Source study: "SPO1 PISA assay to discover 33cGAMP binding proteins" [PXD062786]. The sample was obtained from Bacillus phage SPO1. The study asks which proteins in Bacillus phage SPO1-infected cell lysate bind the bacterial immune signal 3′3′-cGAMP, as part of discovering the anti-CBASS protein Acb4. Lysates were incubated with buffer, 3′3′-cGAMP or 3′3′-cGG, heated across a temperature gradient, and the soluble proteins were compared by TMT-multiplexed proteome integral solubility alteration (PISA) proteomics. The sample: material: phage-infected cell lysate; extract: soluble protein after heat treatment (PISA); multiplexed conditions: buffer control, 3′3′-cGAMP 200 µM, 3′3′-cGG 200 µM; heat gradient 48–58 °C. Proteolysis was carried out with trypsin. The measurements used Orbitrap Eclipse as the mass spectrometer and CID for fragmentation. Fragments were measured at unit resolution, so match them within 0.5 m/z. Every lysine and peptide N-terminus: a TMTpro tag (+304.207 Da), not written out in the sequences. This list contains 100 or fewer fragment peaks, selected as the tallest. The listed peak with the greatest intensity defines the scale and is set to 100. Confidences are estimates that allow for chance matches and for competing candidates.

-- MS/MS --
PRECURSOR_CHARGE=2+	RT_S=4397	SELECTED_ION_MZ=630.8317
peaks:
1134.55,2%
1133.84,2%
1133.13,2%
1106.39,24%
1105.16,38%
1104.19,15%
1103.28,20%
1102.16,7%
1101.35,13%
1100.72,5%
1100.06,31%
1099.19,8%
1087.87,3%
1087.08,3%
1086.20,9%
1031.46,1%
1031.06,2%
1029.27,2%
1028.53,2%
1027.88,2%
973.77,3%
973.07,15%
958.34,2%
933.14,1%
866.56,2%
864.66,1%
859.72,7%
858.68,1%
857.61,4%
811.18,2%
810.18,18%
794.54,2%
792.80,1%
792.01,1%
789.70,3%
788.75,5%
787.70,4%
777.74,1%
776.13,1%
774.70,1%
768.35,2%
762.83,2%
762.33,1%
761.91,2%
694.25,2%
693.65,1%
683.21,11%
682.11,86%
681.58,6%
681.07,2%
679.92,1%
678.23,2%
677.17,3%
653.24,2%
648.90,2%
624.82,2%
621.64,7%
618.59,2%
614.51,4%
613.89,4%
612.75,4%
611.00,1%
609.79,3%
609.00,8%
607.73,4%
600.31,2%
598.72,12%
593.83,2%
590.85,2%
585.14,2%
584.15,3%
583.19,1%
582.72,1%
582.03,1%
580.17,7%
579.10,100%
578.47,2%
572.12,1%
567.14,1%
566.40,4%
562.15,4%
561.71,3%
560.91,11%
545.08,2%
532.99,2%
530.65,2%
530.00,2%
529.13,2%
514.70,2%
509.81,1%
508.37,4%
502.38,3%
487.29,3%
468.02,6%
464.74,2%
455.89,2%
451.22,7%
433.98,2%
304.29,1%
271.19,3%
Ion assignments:
y3	451.22
b1	468.02
y4	579.10
y4 iso1	580.17
p-H2O++	621.64
y5-NH3	677.17
b3	682.11
b3 iso1	683.21
b4	810.18
b4 iso1	811.18
b5	973.07
b6	1086.20
b6 iso1	1087.08
Potential peptides:
1) M[Dioxidation]VDQYLR: 0.90
Molecular formula: C48[13C]7H90N12[15N]2O17S
Precursor error: -1.3 ppm
Intensity explained: 43%
Bonds covered: 5 of 6
Precursor neutral mass: 1259.649 Da
Stretches of unproven order: V2-D3